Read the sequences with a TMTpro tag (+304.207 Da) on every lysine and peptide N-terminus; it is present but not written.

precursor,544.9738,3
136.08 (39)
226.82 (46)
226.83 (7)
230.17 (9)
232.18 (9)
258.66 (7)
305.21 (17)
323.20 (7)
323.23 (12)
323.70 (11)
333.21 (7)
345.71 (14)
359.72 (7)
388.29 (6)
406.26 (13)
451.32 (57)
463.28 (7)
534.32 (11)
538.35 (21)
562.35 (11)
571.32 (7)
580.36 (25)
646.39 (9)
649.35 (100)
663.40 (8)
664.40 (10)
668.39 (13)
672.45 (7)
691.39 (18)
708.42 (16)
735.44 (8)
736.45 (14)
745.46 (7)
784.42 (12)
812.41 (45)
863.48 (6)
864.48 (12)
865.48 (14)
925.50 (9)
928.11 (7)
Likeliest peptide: TQDYIQEK (99%)
Monoisotopic mass: 1631.9016 Da; Species: Bdellovibrio bacteriovorus; Order not fixed by the main ion series: none
Ion assignments:
451.32  y1 +K
580.36  y2 +E
708.42  y3 +Q
406.26  b1 +T
534.32  b2 +Q
649.35  b3 +D
812.41  b4 +Y
925.50  b5 +I
562.35  y2-18
691.39  y3-17
345.71  y3-18(2+)
784.42  a4
136.08  immonium Y
305.21  intact tag

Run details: Biological source: Bdellovibrio bacteriovorus HD100. The sample: strain: HD100 and K-12 MG1655; material: cell pellet; genotype: wild type; medium: Ca/HEPES buffer. Digestion was done with trypsin. Note that the instrument was Orbitrap Fusion Lumos.